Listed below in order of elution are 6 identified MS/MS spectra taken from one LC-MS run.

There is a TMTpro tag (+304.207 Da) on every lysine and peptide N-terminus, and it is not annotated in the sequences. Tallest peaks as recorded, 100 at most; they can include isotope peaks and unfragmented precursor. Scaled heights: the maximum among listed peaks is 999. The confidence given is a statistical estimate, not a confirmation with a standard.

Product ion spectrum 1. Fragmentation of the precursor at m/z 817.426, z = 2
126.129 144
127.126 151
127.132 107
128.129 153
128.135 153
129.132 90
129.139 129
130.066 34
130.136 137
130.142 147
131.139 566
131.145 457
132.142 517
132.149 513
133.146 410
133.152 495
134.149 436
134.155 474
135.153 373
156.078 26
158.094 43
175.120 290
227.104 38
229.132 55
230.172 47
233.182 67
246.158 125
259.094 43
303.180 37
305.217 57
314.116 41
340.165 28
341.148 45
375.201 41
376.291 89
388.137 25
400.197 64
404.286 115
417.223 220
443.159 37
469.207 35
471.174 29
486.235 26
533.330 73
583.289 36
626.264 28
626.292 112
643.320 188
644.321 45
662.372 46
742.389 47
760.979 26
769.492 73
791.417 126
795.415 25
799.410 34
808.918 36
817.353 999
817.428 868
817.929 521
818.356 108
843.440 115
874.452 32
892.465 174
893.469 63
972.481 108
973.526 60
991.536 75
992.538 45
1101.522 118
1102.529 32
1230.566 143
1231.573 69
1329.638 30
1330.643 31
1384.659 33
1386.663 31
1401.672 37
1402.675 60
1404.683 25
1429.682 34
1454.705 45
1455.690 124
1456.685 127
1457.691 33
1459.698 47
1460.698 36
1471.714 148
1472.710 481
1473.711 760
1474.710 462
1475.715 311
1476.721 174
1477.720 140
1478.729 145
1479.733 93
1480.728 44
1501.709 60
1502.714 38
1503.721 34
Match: VEEETVPENGAR [confident]
Share of listed intensity explained: 65%; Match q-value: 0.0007
Peak assignments: 817.43 precursor++, 131.14 reporter ion, 817.93 precursor++ 13C, 132.14 reporter ion, 132.15 reporter ion, 133.15 reporter ion, 134.16 reporter ion, 131.15 reporter ion, 134.15 reporter ion, 133.15 reporter ion, 135.15 reporter ion, 175.12 y1, 417.22 y4, 643.32 y6, 892.47 b5, 128.13 reporter ion, 128.14 reporter ion, 127.13 reporter ion, 130.14 reporter ion, 126.13 reporter ion, 1230.57 y11, 130.14 reporter ion, 129.14 reporter ion, 791.42 b4, 246.16 y2, 1101.52 y10, 404.29 b1, 843.44 y8, 626.29 y6-NH3, 972.48 y9, 127.13 reporter ion, 129.13 reporter ion, 376.29 a1, 991.54 b6, 533.33 b2, 1231.57 y11 13C, 400.20 y4-NH3, 893.47 b5 13C, 973.53 b6-H2O, 305.22 cleaved tag, 229.13 y2-NH3, 742.39 y7, 662.37 b3, 992.54 b6 13C, 644.32 y6 13C, 341.15 int(PEN), 259.09 int(EE), 158.09 y1-NH3, 227.10 int(PE), 303.18 y3, 808.92 precursor-NH3++, 469.21 int(PENGA), 874.45 b5-H2O, 1102.53 y10 13C, 388.14 int(EEE)

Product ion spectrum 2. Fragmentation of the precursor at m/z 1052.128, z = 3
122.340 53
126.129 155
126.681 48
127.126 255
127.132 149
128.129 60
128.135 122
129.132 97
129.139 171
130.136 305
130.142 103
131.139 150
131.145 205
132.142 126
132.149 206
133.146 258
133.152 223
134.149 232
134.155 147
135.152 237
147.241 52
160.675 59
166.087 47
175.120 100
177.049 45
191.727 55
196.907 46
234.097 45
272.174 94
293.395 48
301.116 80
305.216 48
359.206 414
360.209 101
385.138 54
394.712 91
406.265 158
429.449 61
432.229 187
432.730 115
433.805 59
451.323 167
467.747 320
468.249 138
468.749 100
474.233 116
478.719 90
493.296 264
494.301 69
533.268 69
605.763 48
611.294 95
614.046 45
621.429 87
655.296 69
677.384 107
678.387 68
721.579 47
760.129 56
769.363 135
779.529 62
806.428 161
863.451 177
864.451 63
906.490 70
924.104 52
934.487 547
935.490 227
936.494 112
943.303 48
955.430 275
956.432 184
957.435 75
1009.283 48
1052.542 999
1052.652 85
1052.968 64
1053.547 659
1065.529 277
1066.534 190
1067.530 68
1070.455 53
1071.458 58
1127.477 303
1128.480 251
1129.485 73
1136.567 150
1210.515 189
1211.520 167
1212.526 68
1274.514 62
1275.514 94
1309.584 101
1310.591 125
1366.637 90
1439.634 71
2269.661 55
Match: TSPSEGAMANDESAEVM(+15.99)GDGESAHDSPR [confident]
Share of listed intensity explained: 67%; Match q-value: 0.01
Peak assignments: 934.49 b7, 359.21 y3, 130.14 reporter ion, 1127.48 y11, 1065.53 b8, 955.43 y9, 493.30 b2, 133.15 reporter ion, 127.13 reporter ion, 1128.48 y11 13C, 135.15 reporter ion, 134.15 reporter ion, 935.49 b7 13C, 133.15 reporter ion, 132.15 reporter ion, 131.15 reporter ion, 1066.53 b8 13C, 1210.52 y12-CH4SO, 956.43 y9 13C, 863.45 b6, 129.14 reporter ion, 1211.52 y12-CH4SO 13C, 806.43 b5, 406.27 b1, 126.13 reporter ion, 131.14 reporter ion, 1136.57 b9, 127.13 reporter ion, 134.16 reporter ion, 769.36 y7, 132.14 reporter ion, 1310.59 y13-CH4SO 13C, 128.14 reporter ion, 474.23 y4, 936.49 b7 13C2, 677.38 b4, 130.14 reporter ion, 360.21 y3 13C, 1309.58 y13-CH4SO, 175.12 y1, 129.13 reporter ion, 611.29 y5, 272.17 y2, 1275.51 y12 13C, 301.12 int(AND), 957.44 y9 13C2, 1129.49 y11 13C2, 906.49 a7, 494.30 b2 13C, 1067.53 b8 13C2, 678.39 b4 13C, 1212.53 y12-CH4SO 13C2, 864.45 b6 13C, 1274.51 y12, 128.13 reporter ion, 1071.46 y10 13C, 1070.46 y10, 305.22 cleaved tag

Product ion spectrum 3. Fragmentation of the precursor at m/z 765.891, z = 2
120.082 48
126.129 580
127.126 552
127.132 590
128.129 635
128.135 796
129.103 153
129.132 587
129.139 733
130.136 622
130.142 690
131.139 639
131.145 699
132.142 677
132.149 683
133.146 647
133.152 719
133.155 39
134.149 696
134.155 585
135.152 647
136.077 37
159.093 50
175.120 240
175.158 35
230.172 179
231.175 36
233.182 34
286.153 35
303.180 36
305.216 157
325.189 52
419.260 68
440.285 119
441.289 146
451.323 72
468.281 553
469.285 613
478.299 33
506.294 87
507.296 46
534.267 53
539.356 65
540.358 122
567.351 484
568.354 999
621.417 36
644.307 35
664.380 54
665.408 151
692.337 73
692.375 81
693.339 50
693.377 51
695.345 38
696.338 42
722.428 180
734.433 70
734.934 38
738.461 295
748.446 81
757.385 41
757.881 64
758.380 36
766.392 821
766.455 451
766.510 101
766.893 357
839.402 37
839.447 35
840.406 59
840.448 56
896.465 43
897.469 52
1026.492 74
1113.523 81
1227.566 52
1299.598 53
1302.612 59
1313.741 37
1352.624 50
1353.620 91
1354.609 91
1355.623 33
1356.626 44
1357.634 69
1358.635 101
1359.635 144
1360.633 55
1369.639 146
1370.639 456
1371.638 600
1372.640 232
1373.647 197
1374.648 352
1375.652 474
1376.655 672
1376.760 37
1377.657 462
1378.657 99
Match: NSWFGTSGSQR [fairly confident]
Share of listed intensity explained: 53%; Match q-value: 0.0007
Peak assignments: 128.14 reporter ion, 129.14 reporter ion, 133.15 reporter ion, 131.15 reporter ion, 134.15 reporter ion, 130.14 reporter ion, 132.15 reporter ion, 132.14 reporter ion, 133.15 reporter ion, 135.15 reporter ion, 131.14 reporter ion, 128.13 reporter ion, 130.14 reporter ion, 127.13 reporter ion, 129.13 reporter ion, 134.16 reporter ion, 126.13 reporter ion, 127.13 reporter ion, 175.12 y1, 305.22 cleaved tag, 506.29 b2, 692.38 b3, 692.34 y7, 419.26 b1, 664.38 a3, 534.27 y5, 693.38 b3 13C, 693.34 y7 13C, 159.09 imm W, 120.08 imm F, 507.30 b2 13C, 896.47 b5, 133.16 reporter ion, 839.40 y8, 303.18 y2, 286.15 y2-NH3, 839.45 b4, 478.30 a2

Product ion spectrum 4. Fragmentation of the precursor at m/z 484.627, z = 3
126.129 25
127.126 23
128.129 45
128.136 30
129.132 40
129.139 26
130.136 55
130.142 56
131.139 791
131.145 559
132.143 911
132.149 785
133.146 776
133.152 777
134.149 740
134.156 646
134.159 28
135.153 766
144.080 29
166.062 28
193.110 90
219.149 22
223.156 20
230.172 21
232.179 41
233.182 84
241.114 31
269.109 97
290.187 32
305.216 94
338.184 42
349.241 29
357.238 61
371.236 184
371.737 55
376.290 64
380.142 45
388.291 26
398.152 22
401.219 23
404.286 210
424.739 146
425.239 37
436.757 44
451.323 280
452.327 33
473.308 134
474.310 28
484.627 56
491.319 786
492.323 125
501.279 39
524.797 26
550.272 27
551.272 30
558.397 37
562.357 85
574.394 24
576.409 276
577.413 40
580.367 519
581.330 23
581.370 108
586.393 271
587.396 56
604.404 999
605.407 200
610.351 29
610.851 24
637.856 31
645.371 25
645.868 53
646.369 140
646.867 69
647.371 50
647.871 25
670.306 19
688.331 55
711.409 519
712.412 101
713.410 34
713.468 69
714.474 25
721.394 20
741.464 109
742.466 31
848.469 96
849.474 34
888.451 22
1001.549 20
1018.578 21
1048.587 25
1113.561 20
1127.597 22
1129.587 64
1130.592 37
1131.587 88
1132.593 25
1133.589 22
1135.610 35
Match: VSLHMEK [confident]
Share of listed intensity explained: 90%; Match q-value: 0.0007
Peak assignments: 604.40 b3, 132.14 reporter ion, 131.14 reporter ion, 491.32 b2, 132.15 reporter ion, 133.15 reporter ion, 133.15 reporter ion, 135.15 reporter ion, 134.15 reporter ion, 134.16 reporter ion, 131.15 reporter ion, 580.37 y2, 711.41 y3, 451.32 y1, 576.41 a3, 586.39 b3-H2O, 404.29 b1, 605.41 b3 13C, 371.24 b4++, 424.74 y4++, 473.31 b2-H2O, 492.32 b2 13C, 741.46 b4, 581.37 y2 13C, 712.41 y3 13C, 269.11 int(HM), 848.47 y4, 305.22 cleaved tag, 562.36 y2-H2O, 713.47 a4, 376.29 a1, 130.14 reporter ion, 484.63 precursor+++, 587.40 b3-H2O 13C, 371.74 b4++ 13C, 130.14 reporter ion, 380.14 int(HME-H2O), 128.13 reporter ion, 436.76 b5++, 338.18 int(SLH), 129.13 reporter ion, 577.41 a3 13C, 501.28 b6++, 425.24 y4++ 13C, 849.47 y4 13C, 713.41 y3 13C2, 452.33 y1 13C, 742.47 b4 13C, 241.11 int(HM-CO), 128.14 reporter ion, 134.16 reporter ion, 474.31 b2-H2O 13C, 524.80 y6++, 129.14 reporter ion, 714.47 a4 13C, 126.13 reporter ion, 1048.59 y6, 127.13 reporter ion, 398.15 int(HME), 1001.55 b6

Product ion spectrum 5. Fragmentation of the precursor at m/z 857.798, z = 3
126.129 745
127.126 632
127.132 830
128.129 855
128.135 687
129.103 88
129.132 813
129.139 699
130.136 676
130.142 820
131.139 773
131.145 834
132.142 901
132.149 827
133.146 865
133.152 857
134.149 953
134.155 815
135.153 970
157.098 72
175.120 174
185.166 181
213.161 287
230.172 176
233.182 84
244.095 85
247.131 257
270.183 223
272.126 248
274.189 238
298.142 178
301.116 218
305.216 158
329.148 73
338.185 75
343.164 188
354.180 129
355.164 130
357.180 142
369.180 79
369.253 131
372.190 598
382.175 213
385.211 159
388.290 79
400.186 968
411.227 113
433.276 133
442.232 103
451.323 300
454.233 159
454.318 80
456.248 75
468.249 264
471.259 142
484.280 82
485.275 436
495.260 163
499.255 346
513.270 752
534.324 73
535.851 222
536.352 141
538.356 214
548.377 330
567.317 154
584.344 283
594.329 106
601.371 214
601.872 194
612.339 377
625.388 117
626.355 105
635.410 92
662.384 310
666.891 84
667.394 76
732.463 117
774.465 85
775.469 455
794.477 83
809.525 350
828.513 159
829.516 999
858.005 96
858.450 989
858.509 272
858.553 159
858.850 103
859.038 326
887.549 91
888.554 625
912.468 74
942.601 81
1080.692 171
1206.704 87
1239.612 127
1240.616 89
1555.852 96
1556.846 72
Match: KAVYMMPTEGDDSSK [fairly confident]
Share of listed intensity explained: 52%; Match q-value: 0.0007
Peak assignments: 135.15 reporter ion, 134.15 reporter ion, 132.14 reporter ion, 133.15 reporter ion, 133.15 reporter ion, 128.13 reporter ion, 131.15 reporter ion, 127.13 reporter ion, 132.15 reporter ion, 130.14 reporter ion, 134.16 reporter ion, 129.13 reporter ion, 131.14 reporter ion, 126.13 reporter ion, 129.14 reporter ion, 128.14 reporter ion, 130.14 reporter ion, 127.13 reporter ion, 451.32 y1, 535.85 b4++, 601.37 b5++, 538.36 y2, 601.87 b5++ 13C, 305.22 cleaved tag, 536.35 b4++ 13C, 1239.61 y9, 625.39 y3, 1240.62 y9 13C, 666.89 b6++, 454.32 b3++, 667.39 b6++ 13C, 912.47 y6

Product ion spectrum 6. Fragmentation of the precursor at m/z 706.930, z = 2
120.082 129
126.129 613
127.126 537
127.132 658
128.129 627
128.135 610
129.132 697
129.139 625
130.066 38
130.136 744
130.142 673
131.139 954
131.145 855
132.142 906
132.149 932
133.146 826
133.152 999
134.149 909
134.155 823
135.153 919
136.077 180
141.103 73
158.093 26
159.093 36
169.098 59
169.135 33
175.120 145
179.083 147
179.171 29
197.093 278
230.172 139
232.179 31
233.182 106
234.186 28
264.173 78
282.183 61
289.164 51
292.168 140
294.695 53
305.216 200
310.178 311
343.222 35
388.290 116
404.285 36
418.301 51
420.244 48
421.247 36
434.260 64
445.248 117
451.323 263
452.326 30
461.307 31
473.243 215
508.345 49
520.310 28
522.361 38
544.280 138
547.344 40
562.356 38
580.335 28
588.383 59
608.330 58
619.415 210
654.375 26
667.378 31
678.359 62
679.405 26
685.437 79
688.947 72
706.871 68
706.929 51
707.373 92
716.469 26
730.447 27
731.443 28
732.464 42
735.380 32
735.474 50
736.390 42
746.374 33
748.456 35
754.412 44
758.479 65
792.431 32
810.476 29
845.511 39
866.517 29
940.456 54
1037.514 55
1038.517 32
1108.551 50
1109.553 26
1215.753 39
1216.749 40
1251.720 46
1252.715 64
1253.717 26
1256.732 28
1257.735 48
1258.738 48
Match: ELMGGIGK [fairly confident]
Share of listed intensity explained: 75%; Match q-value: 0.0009
Peak assignments: 133.15 reporter ion, 131.14 reporter ion, 132.15 reporter ion, 135.15 reporter ion, 134.15 reporter ion, 132.14 reporter ion, 131.15 reporter ion, 133.15 reporter ion, 134.16 reporter ion, 130.14 reporter ion, 129.13 reporter ion, 130.14 reporter ion, 127.13 reporter ion, 128.13 reporter ion, 129.14 reporter ion, 126.13 reporter ion, 128.14 reporter ion, 127.13 reporter ion, 451.32 y1, 305.22 cleaved tag, 434.26 b1, 706.93 precursor++, 735.47 y5, 508.35 y2, 547.34 b2, 792.43 b5, 452.33 y1 13C, 866.52 y6

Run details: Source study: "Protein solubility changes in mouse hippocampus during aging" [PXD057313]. Sample from Mus musculus. Hippocampal tissue fractions run on short gels, in-gel trypsin digestion, TMT18-plex labelling, pooled, basic pH RP fractionation, nano C18 90 min gradient LC-MS/MS on Orbitrap Exploris 480, data-dependent HCD. Recorded for this sample: run type: fraction series; material: hippocampus; fraction: 8. Digestion enzyme: trypsin. Setup: Orbitrap Exploris 480, HCD.